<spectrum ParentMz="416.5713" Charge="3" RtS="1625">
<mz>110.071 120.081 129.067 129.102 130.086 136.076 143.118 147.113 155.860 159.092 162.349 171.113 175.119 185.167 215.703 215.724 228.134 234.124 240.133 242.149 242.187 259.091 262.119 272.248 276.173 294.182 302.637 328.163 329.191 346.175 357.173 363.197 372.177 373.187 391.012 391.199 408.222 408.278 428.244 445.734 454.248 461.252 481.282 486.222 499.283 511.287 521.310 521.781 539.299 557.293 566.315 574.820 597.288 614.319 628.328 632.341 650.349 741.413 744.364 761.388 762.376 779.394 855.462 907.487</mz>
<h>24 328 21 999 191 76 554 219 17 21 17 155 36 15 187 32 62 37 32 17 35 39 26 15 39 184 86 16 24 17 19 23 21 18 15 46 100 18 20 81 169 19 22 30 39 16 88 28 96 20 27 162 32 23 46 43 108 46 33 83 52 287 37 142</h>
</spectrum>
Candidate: VAGLKEELNFK
Confidence: near certain
Monoisotopic mass: 1246.6921 Da
Matched intensity: 79%
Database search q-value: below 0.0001
Protein: Lamin dm0 (EmuJ_000973500, A0A068YB74)
Species: Echinococcus multilocularis
Order not fixed by the main ion series: none
Peak identities: 120.081 imm F; 129.067 internal-AG; 129.102 y1-H2O; 130.086 y1-NH3; 143.118 a2; 147.113 y1; 171.113 b2; 228.134 b3; 234.124 internal-NF-CO; 242.149 internal-AGL; 242.187 internal-LK; 259.091 internal-EE; 262.119 internal-NF; 276.173 y2-H2O; 294.182 y2; 372.177 internal-EEL; 391.199 y3-NH3; 408.222 y3; 445.734 y7-NH3(2+); 454.248 y7(2+); 486.222 internal-EELN; 521.310 y4; 539.299 y9(2+); 574.820 y10(2+); 632.341 y5-H2O; 650.349 y5; 761.388 y6-H2O; 779.394 y6; 907.487 y7

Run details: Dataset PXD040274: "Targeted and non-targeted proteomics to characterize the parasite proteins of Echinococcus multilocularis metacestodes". Origin (species): Echinococcus multilocularis. Sample details: material: metacestode vesicle tissue; method: nanoLC C18, Q Exactive, data-dependent label-free. The proteins underwent trypsin digestion. The fragmentation method was HCD.